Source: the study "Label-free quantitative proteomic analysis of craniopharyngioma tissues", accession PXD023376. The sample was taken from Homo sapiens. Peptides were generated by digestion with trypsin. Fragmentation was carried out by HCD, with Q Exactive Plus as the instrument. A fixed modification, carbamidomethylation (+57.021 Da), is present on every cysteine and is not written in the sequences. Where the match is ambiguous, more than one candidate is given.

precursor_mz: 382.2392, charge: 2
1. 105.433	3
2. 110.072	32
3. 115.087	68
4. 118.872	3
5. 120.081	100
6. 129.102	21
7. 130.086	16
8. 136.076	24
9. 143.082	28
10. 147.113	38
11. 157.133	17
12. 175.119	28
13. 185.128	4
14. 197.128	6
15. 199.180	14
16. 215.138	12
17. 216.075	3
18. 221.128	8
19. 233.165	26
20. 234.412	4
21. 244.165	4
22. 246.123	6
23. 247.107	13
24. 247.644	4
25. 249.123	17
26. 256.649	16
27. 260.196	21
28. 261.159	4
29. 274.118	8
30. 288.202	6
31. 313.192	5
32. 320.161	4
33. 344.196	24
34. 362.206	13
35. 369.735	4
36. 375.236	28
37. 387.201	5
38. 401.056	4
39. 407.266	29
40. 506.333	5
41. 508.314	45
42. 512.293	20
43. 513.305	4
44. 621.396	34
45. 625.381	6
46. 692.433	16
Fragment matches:
115.087 a2
120.081 immonium F
129.102 y1-H2O
130.086 y1-NH3
143.082 b2
147.113 y1
157.133 internal AI-CO
185.128 internal AI
197.128 internal IT-H2O
215.138 internal IT
221.128 internal TF-CO
233.165 internal FL-CO
249.123 internal TF
260.196 y2
261.159 internal FL
344.196 internal ITF-H2O
362.206 internal ITF
407.266 y3
508.314 y4
621.396 y5
692.433 y6
Candidate: AAITFLK
Match probability: 99%
Monoisotopic mass: 762.4640 Da | Precursor mass error: -0.2 ppm | Explained intensity: 68% | Backbone bonds with an ion: 6 of 6 | Measured neutral mass: 762.464 Da | Residues whose order the peaks leave open: none